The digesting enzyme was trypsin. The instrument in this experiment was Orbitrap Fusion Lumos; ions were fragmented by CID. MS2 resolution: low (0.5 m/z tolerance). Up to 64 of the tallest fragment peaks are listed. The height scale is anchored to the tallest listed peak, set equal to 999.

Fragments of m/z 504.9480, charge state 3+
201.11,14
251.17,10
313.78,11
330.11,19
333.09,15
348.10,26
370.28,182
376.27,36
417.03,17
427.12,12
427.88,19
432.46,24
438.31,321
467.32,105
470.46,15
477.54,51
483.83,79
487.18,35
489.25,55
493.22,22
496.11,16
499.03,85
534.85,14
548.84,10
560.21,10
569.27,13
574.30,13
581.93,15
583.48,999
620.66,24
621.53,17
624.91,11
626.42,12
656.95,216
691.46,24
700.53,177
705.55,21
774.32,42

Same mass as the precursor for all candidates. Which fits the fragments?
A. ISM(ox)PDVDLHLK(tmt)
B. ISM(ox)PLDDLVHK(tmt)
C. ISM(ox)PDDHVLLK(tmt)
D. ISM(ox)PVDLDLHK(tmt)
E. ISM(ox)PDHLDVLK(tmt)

A; ISM(ox)PDVDLHLK(tmt).

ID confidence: confident
Assignments: 376.27 y(1); 489.25 y(2); 370.28 y(4)²⁺; 477.54 y(6)²⁺; 583.48 y(8)²⁺; 656.95 y(9)²⁺; 438.31 y(9)³⁺; 700.53 y(10)²⁺; 467.32 y(10)³⁺; 348.10 b(3); 774.32 b(7); 691.46 y(10)-H2O²⁺; 499.03 prec-H2O³⁺